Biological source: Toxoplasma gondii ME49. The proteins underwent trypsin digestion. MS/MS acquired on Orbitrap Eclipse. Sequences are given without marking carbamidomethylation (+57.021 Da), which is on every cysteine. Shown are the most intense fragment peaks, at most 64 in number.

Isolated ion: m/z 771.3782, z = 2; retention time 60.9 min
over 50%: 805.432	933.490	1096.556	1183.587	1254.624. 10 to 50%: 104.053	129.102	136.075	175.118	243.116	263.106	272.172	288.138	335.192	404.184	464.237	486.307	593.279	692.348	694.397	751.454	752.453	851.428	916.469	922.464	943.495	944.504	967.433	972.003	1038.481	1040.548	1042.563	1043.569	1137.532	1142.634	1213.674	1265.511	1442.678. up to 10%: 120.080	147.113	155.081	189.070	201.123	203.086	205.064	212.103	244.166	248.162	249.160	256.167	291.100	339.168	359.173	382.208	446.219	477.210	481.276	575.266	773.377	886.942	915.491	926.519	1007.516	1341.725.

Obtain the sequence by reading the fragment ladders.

Charge 2+ and m/z 771.3782 put the neutral mass of the precursor at 1540.742 Da.

Reading the y ions from the C-terminus, with water plus a proton (19.018) as the start:
y1 147.113: +128.095 = K
y2 248.162: +101.049 = T
y3 335.192: +87.030 = S
y4 464.237: +129.045 = E
y5 593.279: +129.042 = E
y6 692.348: +99.069 = V
y7 805.432: +113.084 = L/I
y8 933.490: +128.058 = Q
y9 1096.556: +163.066 = Y
y10 1183.587: +87.031 = S
y11 1254.624: +71.037 = A
y13 1442.678: +188.054 = a gap that may be G + M (this step gives no order)
Gap between the last y ion and the whole peptide (MH+): 99.07 = V

b ladder as read from the N-terminus, with a proton (1.007) as the base:
b(n) 288.138: +287.131 = a gap that may be M + R, or T + W (this step gives no order)
b(n) 359.173: +71.035 = A

Partial sequence: V[188.054]ASYQLVEESTK. Read L as L or I.

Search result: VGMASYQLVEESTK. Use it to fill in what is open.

188.054 Da is GM, whose residues add up to 188.062.
Total: 1540.744 Da calculated, 1540.742 Da from the precursor.

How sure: 0.99
Identified fragments: imm. M at 104.053, a2 at 129.102, imm. Y at 136.075, y1 at 147.113, internal GM at 189.070, internal MA at 203.086, y2 at 248.162, b3 at 288.138, y3 at 335.192, b4 at 359.173, y4 at 464.237, y5-H2O at 575.266, y5 at 593.279, y6 at 692.348, y7 at 805.432, y8-NH3 at 916.469, y8 at 933.490, y9 at 1096.556, y10 at 1183.587, y11 at 1254.624, y13 at 1442.678